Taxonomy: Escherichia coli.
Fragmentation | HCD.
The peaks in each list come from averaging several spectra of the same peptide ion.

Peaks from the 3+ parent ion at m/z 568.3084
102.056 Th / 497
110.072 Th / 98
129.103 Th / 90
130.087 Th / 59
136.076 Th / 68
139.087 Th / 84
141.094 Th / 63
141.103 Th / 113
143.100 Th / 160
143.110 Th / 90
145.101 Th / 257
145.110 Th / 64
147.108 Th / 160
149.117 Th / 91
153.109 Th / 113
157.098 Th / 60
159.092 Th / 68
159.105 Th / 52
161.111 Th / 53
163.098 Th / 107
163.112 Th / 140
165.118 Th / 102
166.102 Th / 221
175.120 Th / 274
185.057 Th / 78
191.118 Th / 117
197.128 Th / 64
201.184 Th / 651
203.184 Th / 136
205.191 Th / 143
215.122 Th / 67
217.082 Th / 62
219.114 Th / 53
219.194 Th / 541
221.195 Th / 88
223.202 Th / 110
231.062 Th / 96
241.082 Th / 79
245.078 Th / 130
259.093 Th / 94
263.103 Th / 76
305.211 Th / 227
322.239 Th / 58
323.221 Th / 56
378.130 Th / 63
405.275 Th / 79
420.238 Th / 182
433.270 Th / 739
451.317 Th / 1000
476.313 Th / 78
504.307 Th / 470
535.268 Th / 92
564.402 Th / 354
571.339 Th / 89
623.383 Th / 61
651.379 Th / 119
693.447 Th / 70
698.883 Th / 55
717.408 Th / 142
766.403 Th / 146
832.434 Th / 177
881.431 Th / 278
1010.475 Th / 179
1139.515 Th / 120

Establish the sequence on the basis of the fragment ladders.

The 3+ precursor at m/z 568.3084 corresponds to a neutral mass of 1701.903 Da.

y fragments, read from the C-terminus, starting with one water and one proton (19.018):
y1 451.317: +432.299 = K(+304.21)
y2 564.402: +113.085 = L/I
y3 693.447: +129.045 = E
Between the last y ion and the whole peptide (MH+): 1009.46 = a gap that this step does not resolve

Stepping through the b ions from the N-terminus, beginning from a proton (1.007):
b1 433.270: +432.263 = Q with the terminal +304.21
b2 504.307: +71.037 = A
b3 651.379: +147.072 = F
b4 766.403: +115.024 = D
b5 881.431: +115.028 = D
b6 1010.475: +129.044 = E
b7 1139.515: +129.040 = E
Beyond the last b ion, up to the whole peptide (MH+, less water): 545.39 = a gap that could be K(+304.21) + L/I

Peptide matched to the spectrum: [+304.2054]-QAFDDEELK[+304.2054], computed mass 1701.903 Da. Telling L from I takes more than these masses.

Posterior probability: 0.99
Fragment ions:
y(1): 451.317
y(2): 564.402
y(3): 693.447
b(1): 433.270
b(2): 504.307
b(3): 651.379
b(4): 766.403
b(5): 881.431
b(6): 1010.475
b(7): 1139.515
a(1): 405.275
a(2): 476.313
a(3): 623.383
int. FDD: 378.130
imm(E): 102.056
cleaved tag: 305.211